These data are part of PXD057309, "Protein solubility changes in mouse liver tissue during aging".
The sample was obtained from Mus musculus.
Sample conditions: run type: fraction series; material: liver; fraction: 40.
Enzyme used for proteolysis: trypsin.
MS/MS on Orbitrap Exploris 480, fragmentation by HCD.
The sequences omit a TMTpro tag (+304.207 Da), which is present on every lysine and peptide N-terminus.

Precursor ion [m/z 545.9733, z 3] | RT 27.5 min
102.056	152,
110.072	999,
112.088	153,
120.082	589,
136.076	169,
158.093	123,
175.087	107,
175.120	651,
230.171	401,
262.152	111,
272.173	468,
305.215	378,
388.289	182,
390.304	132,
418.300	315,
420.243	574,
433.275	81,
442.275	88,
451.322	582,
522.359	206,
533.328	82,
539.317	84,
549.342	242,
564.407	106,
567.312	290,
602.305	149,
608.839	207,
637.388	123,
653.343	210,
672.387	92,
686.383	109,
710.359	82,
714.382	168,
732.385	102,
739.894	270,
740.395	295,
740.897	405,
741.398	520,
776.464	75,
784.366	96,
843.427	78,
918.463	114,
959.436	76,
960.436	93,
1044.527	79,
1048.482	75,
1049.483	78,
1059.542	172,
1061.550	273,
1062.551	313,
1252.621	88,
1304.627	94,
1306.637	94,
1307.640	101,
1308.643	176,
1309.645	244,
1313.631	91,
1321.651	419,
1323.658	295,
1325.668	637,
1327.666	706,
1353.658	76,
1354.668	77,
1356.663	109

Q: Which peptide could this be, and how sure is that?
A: DFFERDAK
Reliability: 0.99

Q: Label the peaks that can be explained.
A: 102.056 immonium E | 112.088 immonium R-NH3 | 120.082 immonium F | 305.215 tag ion | 420.243 b1 | 451.322 y1 | 522.359 y2 | 539.317 a2 | 567.312 b2 | 608.839 y7++ | 637.388 y3 | 686.383 a3 | 714.382 b3 | 776.464 y4-NH3 | 843.427 b4